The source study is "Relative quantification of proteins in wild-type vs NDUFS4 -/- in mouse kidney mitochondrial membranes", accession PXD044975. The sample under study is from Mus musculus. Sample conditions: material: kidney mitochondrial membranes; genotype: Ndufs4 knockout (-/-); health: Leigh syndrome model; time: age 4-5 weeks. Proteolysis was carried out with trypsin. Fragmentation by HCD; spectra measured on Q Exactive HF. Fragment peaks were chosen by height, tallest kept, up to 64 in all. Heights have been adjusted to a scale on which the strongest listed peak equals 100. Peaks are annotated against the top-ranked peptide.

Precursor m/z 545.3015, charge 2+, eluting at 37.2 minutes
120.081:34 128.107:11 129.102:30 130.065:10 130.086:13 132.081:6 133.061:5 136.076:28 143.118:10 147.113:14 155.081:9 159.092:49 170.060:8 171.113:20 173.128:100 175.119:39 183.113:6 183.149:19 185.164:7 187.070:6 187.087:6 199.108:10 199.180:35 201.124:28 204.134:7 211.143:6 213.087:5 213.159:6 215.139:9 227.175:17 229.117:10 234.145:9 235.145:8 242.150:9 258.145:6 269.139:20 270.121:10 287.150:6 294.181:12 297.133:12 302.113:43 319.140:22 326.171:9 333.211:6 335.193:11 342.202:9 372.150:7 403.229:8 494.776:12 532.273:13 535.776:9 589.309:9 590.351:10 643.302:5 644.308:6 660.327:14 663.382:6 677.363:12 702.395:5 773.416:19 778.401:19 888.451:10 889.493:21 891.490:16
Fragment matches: 120.081 F immonium | 129.102 y1-H2O | 171.113 a2 | 891.490 y7 | 147.113 y1 | 130.086 y1-NH3 | 494.776 y8++ | 294.181 y2 | 199.108 b2 | 663.382 y5
Rank 1: TPLDQQLFK [very likely, 95%]
PTMs: none
Precursor error: +1.7 ppm
Protein match: Glycine N-acyltransferase-like protein Keg1 (Keg1, Q9DCY0)
Species: Mus musculus
Precursor neutral mass: 1088.588 Da
Order not shown by the fragments: L3-D4, Q5-L7